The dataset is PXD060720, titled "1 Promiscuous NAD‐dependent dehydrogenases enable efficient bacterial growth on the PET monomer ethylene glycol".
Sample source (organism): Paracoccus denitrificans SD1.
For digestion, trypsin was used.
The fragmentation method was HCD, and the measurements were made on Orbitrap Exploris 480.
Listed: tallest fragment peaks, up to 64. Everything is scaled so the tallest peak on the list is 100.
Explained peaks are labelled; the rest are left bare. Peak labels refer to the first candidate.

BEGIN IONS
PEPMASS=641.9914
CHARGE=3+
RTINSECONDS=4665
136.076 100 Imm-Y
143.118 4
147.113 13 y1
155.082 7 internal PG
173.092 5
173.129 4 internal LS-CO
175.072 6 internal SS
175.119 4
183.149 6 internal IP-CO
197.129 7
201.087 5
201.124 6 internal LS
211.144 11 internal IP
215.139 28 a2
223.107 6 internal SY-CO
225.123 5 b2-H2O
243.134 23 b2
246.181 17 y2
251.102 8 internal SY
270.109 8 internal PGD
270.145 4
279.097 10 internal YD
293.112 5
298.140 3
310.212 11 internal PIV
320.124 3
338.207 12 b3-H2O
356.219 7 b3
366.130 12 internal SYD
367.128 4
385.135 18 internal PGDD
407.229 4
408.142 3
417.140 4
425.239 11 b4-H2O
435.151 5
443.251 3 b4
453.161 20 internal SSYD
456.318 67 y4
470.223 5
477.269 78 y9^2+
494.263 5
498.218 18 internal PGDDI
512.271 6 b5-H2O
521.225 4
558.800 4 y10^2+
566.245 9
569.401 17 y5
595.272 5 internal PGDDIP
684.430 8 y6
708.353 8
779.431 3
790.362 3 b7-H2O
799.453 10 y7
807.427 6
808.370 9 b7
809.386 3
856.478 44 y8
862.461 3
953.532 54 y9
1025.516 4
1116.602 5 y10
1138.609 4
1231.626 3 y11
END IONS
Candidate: ELLSSYDYPGDDIPIVK
Probability correct: 99%
PTMs: none; Theoretical neutral mass: 1922.9513 Da; Precursor error: +0.5 ppm; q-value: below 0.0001; Precursor neutral mass: 1922.952 Da; Order taken from the database: E1-L2, S5-Y6, P14-I15